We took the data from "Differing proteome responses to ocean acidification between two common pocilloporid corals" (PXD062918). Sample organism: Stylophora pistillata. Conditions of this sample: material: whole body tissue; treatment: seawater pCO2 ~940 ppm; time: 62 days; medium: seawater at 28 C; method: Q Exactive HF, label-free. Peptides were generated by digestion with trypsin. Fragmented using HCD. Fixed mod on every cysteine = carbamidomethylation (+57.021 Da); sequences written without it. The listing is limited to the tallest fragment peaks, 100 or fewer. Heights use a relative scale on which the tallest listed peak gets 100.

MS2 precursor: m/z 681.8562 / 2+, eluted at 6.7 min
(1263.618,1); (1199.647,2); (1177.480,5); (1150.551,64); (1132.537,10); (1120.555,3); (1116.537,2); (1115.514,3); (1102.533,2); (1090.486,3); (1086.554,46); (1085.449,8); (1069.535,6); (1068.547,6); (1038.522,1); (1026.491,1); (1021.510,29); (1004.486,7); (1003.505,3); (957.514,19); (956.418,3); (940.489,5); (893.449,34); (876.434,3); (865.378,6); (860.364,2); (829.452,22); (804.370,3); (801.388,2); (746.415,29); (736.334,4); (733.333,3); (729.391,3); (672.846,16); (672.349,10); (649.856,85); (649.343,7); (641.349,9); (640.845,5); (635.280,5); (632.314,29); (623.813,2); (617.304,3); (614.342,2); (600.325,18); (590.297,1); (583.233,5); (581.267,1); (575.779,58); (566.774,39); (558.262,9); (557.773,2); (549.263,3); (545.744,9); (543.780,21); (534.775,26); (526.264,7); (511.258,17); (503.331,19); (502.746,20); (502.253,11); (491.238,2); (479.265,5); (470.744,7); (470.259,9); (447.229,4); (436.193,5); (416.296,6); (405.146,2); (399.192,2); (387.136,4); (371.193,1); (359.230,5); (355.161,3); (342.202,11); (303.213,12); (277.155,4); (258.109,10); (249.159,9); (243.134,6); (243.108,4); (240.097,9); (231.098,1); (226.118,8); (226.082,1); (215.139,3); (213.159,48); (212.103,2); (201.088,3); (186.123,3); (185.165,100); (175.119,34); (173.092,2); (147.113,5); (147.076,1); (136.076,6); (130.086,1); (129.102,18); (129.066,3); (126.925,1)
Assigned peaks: 175.119 (y1 +R); 303.213 (y2 +K); 416.296 (y3 +L); 503.331 (y4 +S); 746.415 (y6 +NE); 893.449 (y7 +M(ox)); 447.229 (y7^2+); 1021.510 (y8 +Q); 511.258 (y8^2+); 1150.551 (y9 +E); 575.779 (y9^2+); 632.314 (y10^2+ +I); 213.159 (b2 +VI); 342.202 (b3 +E); 470.259 (b4 +Q); 729.391 (y6-NH3); 829.452 (y7-CH4SO); 957.514 (y8-CH4SO); 1003.505 (y8-H2O); 1004.486 (y8-NH3); 502.253 (y8-H2O^2+); 502.746 (y8-NH3^2+); 1086.554 (y9-CH4SO); 1132.537 (y9-H2O); 543.780 (y9-CH4SO^2+); 566.774 (y9-H2O^2+); 600.325 (y10-CH4SO^2+); 623.813 (y10-NH3^2+); 185.165 (a2); 649.856 (parent-CH4SO^2+); 672.846 (parent-H2O^2+); 215.139 (internal IE-CO); 240.097 (internal EQ-H2O); 243.134 (internal IE); 258.109 (internal EQ); 371.193 (internal IEQ); 387.136 (internal EQM(ox)-H2O); 405.146 (internal EQM(ox))
Proposed peptide: VIEQM(ox)NESLKR (99%)
Modifications: oxidation on M5; Share of listed intensity explained: 75%; Cleavages seen: 9 of 10; Precursor neutral mass: 1361.698 Da